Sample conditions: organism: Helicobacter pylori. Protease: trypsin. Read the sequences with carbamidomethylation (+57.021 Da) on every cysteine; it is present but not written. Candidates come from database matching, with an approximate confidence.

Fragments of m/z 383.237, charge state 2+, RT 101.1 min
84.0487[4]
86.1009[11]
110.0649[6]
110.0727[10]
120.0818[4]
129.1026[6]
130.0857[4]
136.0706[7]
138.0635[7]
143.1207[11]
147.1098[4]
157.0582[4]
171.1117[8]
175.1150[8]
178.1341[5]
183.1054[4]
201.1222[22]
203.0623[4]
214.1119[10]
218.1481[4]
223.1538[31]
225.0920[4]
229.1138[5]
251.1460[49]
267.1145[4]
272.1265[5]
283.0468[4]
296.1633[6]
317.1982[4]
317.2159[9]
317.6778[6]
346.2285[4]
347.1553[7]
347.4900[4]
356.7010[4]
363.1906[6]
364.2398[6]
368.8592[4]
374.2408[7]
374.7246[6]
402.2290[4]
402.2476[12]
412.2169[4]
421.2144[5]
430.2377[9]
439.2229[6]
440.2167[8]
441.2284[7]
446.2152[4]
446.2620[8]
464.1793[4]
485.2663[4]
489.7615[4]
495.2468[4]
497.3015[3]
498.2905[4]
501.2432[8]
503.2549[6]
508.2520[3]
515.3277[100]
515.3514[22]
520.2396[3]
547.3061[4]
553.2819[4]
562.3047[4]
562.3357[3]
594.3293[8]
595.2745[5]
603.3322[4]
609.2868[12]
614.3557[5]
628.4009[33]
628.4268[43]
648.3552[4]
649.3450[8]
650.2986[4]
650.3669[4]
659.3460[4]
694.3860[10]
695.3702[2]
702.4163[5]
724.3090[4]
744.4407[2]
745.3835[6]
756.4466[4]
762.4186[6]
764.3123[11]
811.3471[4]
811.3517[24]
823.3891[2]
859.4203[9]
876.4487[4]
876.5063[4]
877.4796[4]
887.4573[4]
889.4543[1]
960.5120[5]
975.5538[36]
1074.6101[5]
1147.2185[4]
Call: HLLPSAK (0.65)
Observed mass: 764.459 Da
Ions assigned: 515.3277 [y5+], 251.1460 [b2+], 628.4009 [y6+], 223.1538 [a2+], 201.1222 [y2-NH3+], 110.0727 [H immonium], 364.2398 [b3+], 129.1026 [y1-H2O+], 374.7246 [p-NH3++], 346.2285 [b3-H2O+], 402.2290 [y4+], 218.1481 [y2+], 130.0857 [y1-NH3+], 147.1098 [y1+], 498.2905 [y5-NH3+], 497.3015 [y5-H2O+]